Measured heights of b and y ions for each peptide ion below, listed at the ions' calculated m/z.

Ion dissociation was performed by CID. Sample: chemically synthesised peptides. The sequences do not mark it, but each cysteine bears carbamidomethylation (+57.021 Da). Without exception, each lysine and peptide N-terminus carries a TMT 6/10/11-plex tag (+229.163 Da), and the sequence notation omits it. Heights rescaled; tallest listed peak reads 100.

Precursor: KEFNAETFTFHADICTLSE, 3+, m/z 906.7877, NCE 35
358.739 4 b2 2+
489.295 4 b4 2+
524.813 4 b5 2+
587.428 8 b1
589.335 23 b6 2+
609.255 8 y5
639.858 12 b7 2+
713.393 23 b8 2+
716.471 4 b2
720.827 12 y12 2+
722.339 8 y6
763.916 35 b9 2+
771.351 8 y13 2+
837.366 38 y7
863.539 12 b3
871.391 8 y15 2+
928.412 4 y16 2+
941.499 31 b12 2+
999.012 100 b13 2+
1045.462 12 y9
1055.554 81 b14 2+
1135.569 19 b15 2+
1177.662 58 b6
1186.093 19 b16 2+
1192.530 4 y10
1242.635 35 b17 2+
1673.894 4 b10

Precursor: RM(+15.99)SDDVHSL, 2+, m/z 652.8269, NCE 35
219.134 1 y2
356.193 16 y3
368.186 3 b4 2+
386.271 3 b1
425.700 22 b5 2+
455.261 41 y4
460.195 1 y8 2+
475.234 10 b6 2+
533.307 17 b2
543.764 100 b7 2+
570.288 36 y5
587.280 54 b8 2+
685.315 2 y6
735.366 37 b4
772.347 2 y7
850.393 87 b5
919.383 3 y8
949.461 20 b6
1086.520 3 b7

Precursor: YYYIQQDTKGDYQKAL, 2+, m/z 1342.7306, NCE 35
393.234 2 b1
556.297 29 b2
560.397 5 y3
688.456 12 y4
719.360 38 b3
741.440 19 y9 2+
798.953 1 y10 2+
831.451 2 b9 2+
832.444 32 b4
851.519 90 y5
862.983 12 y11 2+
917.475 19 b11 2+
927.012 3 y12 2+
960.503 29 b5
966.546 7 y6
983.554 6 y13 2+
999.006 3 b12 2+
1023.567 40 y7
1063.036 11 b13 2+
1065.086 5 y14 2+
1088.561 13 b6
1146.617 32 y15 2+
1203.588 100 b7
1241.665 58 b14 2+
1277.183 70 b15 2+
1304.636 5 b8
1380.825 10 y8
1481.873 90 y9
1596.900 16 y10
1661.894 19 b9
1718.915 8 b10
1724.958 6 y11
1833.942 55 b11
1853.017 13 y12
1966.101 7 y13
1997.006 6 b12